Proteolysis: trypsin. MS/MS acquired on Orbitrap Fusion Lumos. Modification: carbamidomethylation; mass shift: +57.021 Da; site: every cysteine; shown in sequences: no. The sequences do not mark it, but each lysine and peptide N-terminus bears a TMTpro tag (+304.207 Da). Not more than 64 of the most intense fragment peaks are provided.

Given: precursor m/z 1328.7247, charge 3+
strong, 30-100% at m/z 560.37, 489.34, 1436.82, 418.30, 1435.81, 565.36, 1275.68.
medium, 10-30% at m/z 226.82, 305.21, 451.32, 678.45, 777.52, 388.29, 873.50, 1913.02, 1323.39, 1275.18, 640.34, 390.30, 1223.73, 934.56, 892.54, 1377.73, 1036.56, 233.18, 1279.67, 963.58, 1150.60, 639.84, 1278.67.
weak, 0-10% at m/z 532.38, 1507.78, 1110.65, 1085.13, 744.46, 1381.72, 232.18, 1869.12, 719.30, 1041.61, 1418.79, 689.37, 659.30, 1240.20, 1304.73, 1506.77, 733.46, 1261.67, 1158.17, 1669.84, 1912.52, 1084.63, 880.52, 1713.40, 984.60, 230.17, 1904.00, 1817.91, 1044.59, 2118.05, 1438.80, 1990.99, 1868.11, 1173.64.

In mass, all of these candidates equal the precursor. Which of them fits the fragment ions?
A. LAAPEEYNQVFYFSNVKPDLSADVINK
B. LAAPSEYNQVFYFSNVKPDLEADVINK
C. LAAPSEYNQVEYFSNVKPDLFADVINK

(C)
Totals of matched b and y ions: 9 for A, 15 for B and 25 for C.

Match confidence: very strong, 99%
Marked peaks:
y1	451.32
y2	565.36
y3	678.45
y4	777.52
y5	892.54
y6	963.58
y7	1110.65
y8	1223.73
y10	1435.81
y11	1868.11
y11^2+	934.56
y14^2+	1084.63
y15^2+	1158.17
b1	418.30
b2	489.34
b3	560.37
b5	744.46
b6	873.50
b7	1036.56
b8	1150.60
b9	1278.67
b10	1377.73
b11	1506.77
b12	1669.84
b17^2+	1275.18
y10-NH3	1418.79
a1	390.30
a3	532.38
int PDLFAD	659.30
int PSEYNQ	719.30
int SNVK	733.46
whole tag	305.21
y14^2+ isotope	1085.13
b17^2+ isotope	1275.68
b9 isotope	1279.67
y10 isotope	1436.82
b11 isotope	1507.78
y11 isotope	1869.12